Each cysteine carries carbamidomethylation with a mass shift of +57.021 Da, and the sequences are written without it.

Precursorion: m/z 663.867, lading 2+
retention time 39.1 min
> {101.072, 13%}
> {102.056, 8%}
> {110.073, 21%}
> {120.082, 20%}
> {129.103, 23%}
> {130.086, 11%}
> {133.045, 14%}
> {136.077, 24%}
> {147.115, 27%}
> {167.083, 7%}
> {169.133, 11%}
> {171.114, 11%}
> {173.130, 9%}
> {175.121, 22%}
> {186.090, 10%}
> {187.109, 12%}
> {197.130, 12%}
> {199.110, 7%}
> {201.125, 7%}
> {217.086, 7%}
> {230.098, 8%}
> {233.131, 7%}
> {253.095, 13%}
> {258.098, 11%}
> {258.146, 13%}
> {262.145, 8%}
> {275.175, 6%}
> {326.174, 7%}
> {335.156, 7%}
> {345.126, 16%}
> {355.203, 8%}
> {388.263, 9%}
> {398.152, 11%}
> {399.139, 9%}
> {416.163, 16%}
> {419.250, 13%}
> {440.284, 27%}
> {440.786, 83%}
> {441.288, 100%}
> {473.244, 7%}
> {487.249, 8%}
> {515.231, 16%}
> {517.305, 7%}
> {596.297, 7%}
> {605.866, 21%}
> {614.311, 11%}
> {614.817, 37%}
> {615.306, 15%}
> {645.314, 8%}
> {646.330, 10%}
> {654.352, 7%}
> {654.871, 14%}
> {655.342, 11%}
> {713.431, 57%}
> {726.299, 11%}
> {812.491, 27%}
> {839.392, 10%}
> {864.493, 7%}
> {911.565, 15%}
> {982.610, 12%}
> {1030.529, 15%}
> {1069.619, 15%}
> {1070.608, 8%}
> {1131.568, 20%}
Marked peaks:
* 147.12 = y1
* 275.18 = y2
* 388.26 = y3
* 517.31 = y4
* 713.43 = y6
* 812.49 = y7
* 911.57 = y8
* 982.61 = y9
* 1069.62 = y10
* 258.10 = b2
* 345.13 = b3
* 416.16 = b4
* 515.23 = b5
* 614.31 = b6
* 129.10 = y1-H2O
* 130.09 = y1-NH3
* 258.15 = y2-NH3
* 398.15 = b4-H2O
* 596.30 = b6-H2O
* 133.05 = a1
* 230.10 = a2
* 654.87 = precursor-H2O(2+)
* 655.34 = precursor-NH3(2+)
* 326.17 = int PVE
* 355.20 = int PSAV
* 101.07 = Imm-Q
* 102.06 = Imm-E
Sequences that fit: {"CPSAVVPVELQK": "99%"}
Share of listed intensity explained: 39%
Backbone bonds with an ion: 9 of 11
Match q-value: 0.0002
Taxon: Homo sapiens

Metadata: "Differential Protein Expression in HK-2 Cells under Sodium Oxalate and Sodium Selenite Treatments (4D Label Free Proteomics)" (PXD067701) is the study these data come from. Taxon: Homo sapiens. Conditions of this sample: strain: HK-2; material: cells. The proteins underwent trypsin digestion. The instrument in this experiment was Q Exactive; ions were fragmented by HCD.